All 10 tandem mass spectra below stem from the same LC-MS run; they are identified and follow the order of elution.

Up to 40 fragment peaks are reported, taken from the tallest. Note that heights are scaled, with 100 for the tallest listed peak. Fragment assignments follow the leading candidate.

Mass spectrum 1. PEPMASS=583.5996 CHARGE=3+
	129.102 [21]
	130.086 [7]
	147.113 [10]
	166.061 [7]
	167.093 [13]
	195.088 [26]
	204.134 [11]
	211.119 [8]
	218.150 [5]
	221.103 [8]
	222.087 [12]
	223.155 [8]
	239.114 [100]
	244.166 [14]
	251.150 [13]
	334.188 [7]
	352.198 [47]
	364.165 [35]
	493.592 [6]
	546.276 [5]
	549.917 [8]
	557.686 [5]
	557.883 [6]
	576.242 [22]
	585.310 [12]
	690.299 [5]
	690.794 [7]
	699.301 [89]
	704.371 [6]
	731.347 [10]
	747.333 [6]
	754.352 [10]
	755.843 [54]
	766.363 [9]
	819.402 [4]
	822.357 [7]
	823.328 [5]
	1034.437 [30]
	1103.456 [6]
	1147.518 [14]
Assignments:
y1-H2O 129.102
y1-NH3 130.086
y1 147.113
y2 204.134
a2 211.119
b2-H2O 221.103
HL-CO internal 223.155
b2 239.114
HL internal 251.150
b3-H2O 334.188
b3 352.198
y3 364.165
y14+++ 549.917
y5 576.242
y12-H2O++ 690.299
y12-H2O++ M+1 690.794
y12++ 699.301
y13-NH3++ 747.333
y13++ 755.843
Potential peptides:
* THLPGRTYSC(+57.02)PDC(+57.02)GK | 0.90
Theoretical neutral mass: 1747.7770 Da | Protein: Zinc finger protein 768 (ZNF768, Q9H5H4)

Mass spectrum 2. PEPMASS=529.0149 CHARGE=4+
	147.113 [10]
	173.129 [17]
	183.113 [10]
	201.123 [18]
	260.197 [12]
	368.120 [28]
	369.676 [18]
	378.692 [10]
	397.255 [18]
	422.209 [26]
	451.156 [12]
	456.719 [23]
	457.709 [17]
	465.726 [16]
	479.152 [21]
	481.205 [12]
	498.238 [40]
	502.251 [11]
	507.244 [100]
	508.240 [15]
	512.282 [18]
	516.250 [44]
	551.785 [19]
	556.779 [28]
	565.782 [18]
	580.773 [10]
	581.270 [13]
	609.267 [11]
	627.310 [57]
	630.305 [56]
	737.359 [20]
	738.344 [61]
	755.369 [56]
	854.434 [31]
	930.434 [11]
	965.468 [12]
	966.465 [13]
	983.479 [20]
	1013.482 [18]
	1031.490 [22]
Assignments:
y1 147.113
a2 173.129
b2-H2O 183.113
b2 201.123
y2 260.197
DDH internal 368.120
y6-NH3++ 369.676
b6++ 378.692
y3 397.255
b7++ 422.209
b8-H2O++ 456.719
b8++ 465.726
DDHI internal 481.205
b9-H2O++ 507.244
y4 512.282
b9++ 516.250
b10-H2O++ 556.779
b10++ 565.782
y5 627.310
b11++ 630.305
y6-H2O 737.359
y6-NH3 738.344
y6 755.369
y7 854.434
y8-H2O 965.468
y8-H2O M+1 966.465
y8 983.479
b9-H2O 1013.482
b9 1031.490
Potential peptides:
* VTFRHDSSTVEVQDDHIK | 0.99
Theoretical neutral mass: 2112.0236 Da | Protein: AT-rich interactive domain-containing protein 4B (ARID4B, Q4LE39)

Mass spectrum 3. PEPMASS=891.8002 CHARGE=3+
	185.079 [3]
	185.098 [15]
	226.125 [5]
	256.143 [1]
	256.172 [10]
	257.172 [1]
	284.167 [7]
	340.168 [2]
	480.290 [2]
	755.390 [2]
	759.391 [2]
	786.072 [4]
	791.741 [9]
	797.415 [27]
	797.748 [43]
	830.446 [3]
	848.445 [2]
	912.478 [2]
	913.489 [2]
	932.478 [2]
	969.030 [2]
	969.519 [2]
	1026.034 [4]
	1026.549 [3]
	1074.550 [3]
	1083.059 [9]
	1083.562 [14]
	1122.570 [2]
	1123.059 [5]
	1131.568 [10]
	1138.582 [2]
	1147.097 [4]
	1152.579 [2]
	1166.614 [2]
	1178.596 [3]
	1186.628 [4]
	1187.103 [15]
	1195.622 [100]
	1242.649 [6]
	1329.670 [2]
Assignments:
y20+++ 797.415
y20+++ M+1 797.748
y14++ 848.445
y15++ 912.478
y16++ 969.030
y17++ 1026.034
y18-NH3++ 1074.550
y18++ 1083.059
y18++ M+1 1083.562
y19-NH3++ 1138.582
y19++ 1147.097
y20-H2O++ 1186.628
y20-NH3++ 1187.103
y20++ 1195.622
Potential peptides:
* (+42.01)-AAVPQNNLQEQLERHSARTLNNK | 0.90
Theoretical neutral mass: 2672.3743 Da | Protein: RecQ-like DNA helicase BLM (BLM, P54132)

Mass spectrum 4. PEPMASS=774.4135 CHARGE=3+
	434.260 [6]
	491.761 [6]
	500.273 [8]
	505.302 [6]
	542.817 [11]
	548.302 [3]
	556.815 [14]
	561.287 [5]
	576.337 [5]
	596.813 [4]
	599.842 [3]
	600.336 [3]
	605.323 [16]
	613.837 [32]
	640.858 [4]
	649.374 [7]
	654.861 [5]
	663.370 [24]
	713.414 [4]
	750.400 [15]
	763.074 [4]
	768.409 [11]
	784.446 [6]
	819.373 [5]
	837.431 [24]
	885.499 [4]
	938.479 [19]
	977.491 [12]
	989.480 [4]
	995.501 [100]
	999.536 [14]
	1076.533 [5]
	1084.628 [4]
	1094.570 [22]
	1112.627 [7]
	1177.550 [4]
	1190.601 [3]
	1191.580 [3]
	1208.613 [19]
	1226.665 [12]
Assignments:
y4 434.260
b8-NH3++ 491.761
b8++ 500.273
y5 505.302
b9-NH3++ 548.302
b9++ 556.815
y6 576.337
b10-NH3++ 605.323
b10++ 613.837
b11-NH3++ 654.861
y7 663.370
b5 713.414
y8 750.400
p-NH3+++ 768.409
b6 784.446
y9 837.431
b7 885.499
y10 938.479
y11-H2O 977.491
y11 995.501
b8 999.536
a9 1084.628
y12 1094.570
b9 1112.627
y13-H2O 1190.601
y13-NH3 1191.580
y13 1208.613
b10 1226.665
Potential peptides:
* KWRELATNLNVGTSSSAASSLK as its M+1 isotope | 0.90
Theoretical neutral mass: 2319.2183 Da

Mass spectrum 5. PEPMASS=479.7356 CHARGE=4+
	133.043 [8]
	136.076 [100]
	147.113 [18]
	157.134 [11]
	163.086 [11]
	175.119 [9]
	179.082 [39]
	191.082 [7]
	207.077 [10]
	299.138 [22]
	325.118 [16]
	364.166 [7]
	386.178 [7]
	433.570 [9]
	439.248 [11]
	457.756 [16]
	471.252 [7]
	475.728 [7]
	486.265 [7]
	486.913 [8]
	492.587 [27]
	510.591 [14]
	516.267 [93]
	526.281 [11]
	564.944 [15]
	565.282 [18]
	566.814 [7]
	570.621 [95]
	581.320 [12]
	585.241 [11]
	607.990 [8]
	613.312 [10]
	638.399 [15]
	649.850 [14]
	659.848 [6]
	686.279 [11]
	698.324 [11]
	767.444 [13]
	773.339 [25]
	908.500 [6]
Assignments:
C(cam) immonium 133.043
Y immonium 136.076
y1 175.119
a1 179.082
b1 207.077
y10+++ 439.248
y11+++ 492.587
y12+++ 516.267
y13+++ 570.621
y9-NH3++ 581.320
y10-NH3++ 649.850
Potential peptides:
* (+43.01)-YYAC(+57.02)HLC(+57.02)GRRFTLR | 0.85
Theoretical neutral mass: 1914.9094 Da | Protein: Zinc finger and BTB domain-containing protein 2 (ZBTB2, Q8N680)

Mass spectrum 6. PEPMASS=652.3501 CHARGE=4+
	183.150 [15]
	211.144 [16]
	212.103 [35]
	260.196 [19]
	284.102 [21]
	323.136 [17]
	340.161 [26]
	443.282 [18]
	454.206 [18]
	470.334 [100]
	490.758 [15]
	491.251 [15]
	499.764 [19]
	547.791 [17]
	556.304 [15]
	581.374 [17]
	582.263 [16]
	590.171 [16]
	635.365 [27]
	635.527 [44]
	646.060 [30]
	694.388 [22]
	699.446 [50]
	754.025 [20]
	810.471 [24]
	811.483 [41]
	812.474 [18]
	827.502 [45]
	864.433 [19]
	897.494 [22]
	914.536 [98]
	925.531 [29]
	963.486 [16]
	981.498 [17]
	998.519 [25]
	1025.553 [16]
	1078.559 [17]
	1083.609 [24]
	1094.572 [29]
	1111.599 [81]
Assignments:
LP-CO internal 183.150
LP internal 211.144
PN internal 212.103
y2 260.196
b2-NH3 284.102
PNQ internal 340.161
PNQN internal 454.206
y4 470.334
b8-H2O++ 490.758
b8-NH3++ 491.251
b8++ 499.764
b9-NH3++ 547.791
b9++ 556.304
y5-NH3 581.374
PNQNQ internal 582.263
y6 699.446
y7-NH3 810.471
y7 827.502
y8-NH3 897.494
y8 914.536
b8-NH3 981.498
b8 998.519
y9-NH3 1025.553
a9 1083.609
b9-NH3 1094.572
b9 1111.599
Potential peptides:
* WNAQRIQTLPNQNQSQTQPLLK | 0.90
Theoretical neutral mass: 2605.3725 Da | Protein: Cell division cycle and apoptosis regulator protein 1 (CCAR1, Q8IX12)

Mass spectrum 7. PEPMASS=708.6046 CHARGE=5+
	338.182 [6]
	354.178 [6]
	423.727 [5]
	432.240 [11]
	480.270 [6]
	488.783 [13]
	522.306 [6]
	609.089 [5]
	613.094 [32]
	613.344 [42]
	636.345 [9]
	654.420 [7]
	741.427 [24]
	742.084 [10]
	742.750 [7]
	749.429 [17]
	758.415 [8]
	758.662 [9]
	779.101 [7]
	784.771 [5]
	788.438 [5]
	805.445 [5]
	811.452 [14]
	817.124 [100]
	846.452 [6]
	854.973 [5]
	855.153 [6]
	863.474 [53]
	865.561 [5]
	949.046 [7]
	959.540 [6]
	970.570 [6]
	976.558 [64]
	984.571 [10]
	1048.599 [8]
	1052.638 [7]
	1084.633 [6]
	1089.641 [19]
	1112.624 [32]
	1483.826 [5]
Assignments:
b3 338.182
PQQ internal 354.178
b8-NH3++ 423.727
b8++ 432.240
b9-NH3++ 480.270
b9++ 488.783
b5 522.306
b6 636.345
y6 741.427
y20+++ 742.084
b7 749.429
y21+++ 784.771
y22+++ 817.124
b8-NH3 846.452
b8 863.474
y16++ 949.046
b9-NH3 959.540
y8 970.570
b9 976.558
y17++ 984.571
y18++ 1048.599
b10 1089.641
y20++ 1112.624
Potential peptides:
* TVHLANLNLLPQGAQATSELRQVLTKPQQQIK as its M+1 isotope | 0.90
Theoretical neutral mass: 3536.9791 Da | Protein: Zinc finger protein 532 (ZNF532, Q9HCE3)

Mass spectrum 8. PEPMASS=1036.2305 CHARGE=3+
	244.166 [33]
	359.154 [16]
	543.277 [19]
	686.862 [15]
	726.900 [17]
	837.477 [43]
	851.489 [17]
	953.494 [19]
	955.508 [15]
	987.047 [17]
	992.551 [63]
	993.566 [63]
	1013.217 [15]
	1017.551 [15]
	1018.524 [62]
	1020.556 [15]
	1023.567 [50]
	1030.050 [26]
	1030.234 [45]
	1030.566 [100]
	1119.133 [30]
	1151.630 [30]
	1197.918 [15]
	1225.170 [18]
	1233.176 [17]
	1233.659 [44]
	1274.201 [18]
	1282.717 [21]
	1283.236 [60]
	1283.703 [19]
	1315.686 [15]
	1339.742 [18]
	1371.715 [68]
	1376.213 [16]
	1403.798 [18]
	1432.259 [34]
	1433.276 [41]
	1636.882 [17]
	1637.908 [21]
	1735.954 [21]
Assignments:
y2 244.166
TEQ internal 359.154
b5 543.277
b13++ 726.900
y7 851.489
y9 1023.567
p-H2O+++ 1030.234
p-NH3+++ 1030.566
y10 1151.630
y22++ 1233.176
y23-NH3++ 1274.201
y23++ 1282.717
y12 1371.715
b26++ 1432.259
b15 1636.882
y15-NH3 1637.908
b16 1735.954
Potential peptides:
* ATEQLVNDILRQALAVGYQTASHNRIPK | 0.90
Theoretical neutral mass: 3105.6683 Da | Protein: YEATS domain-containing protein 2 (YEATS2, Q9ULM3)

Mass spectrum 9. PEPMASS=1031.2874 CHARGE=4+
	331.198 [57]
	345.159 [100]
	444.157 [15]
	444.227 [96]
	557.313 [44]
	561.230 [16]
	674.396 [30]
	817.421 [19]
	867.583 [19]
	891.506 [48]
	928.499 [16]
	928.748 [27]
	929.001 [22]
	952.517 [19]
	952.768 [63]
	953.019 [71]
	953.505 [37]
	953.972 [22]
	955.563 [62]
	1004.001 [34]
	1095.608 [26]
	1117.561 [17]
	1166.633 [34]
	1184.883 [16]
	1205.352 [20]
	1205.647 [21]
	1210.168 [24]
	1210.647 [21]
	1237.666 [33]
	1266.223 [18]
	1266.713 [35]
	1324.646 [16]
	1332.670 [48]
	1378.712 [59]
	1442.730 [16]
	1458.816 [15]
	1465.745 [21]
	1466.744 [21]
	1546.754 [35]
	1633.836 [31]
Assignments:
y16++ 817.421
y8 891.506
b9 955.563
y20++ 1004.001
y22++ 1117.561
y11 1166.633
y25++ 1332.670
y13 1378.712
y14 1465.745
y14 M+1 1466.744
y16 1633.836
Potential peptides:
* YLGVQLPLAPATSFPFWNLTGTNPASPDAGFPFVSRTGK | 0.90
Theoretical neutral mass: 4121.1051 Da | Protein: MAX gene-associated protein (MGA, Q8IWI9)

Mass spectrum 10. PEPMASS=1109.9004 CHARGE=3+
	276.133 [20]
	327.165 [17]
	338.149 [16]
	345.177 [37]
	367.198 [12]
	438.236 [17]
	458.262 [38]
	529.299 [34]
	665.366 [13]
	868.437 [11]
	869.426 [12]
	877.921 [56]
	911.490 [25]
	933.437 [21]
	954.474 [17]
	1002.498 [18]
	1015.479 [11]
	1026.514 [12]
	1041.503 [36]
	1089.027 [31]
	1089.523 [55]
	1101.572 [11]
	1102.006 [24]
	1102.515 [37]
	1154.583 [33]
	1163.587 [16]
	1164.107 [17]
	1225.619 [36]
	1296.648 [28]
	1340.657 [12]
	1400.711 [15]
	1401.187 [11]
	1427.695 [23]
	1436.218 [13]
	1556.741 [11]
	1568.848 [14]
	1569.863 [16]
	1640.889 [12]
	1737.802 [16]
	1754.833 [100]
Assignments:
b3-H2O 327.165
b3 345.177
y3 367.198
y4 438.236
b4 458.262
b5 529.299
y6 665.366
y9 954.474
b9 1002.498
y10 1041.503
y11 1154.583
y22++ 1163.587
y12 1225.619
b24++ 1296.648
y13 1340.657
b14 1568.848
b14 M+1 1569.863
Potential peptides:
* (+43.01)-TTVLAMDQVPRVTIAQGYDALSSMANIAGYK | 0.90
Theoretical neutral mass: 3326.6639 Da | Protein: NAD(P) transhydrogenase, mitochondrial (NNT, Q13423)

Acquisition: Organism(s): Homo sapiens. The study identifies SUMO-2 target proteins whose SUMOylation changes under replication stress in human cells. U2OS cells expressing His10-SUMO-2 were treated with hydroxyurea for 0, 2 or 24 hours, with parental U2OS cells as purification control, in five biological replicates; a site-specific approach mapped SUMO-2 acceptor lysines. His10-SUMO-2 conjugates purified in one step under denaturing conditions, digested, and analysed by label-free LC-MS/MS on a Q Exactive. The sample: strain: U2OS; treatment: hydroxyurea; time: 24 h; extract: His10-SUMO-2 conjugate purification (denaturing). Enzymatic digestion was performed using trypsin. Precursors were fragmented using HCD.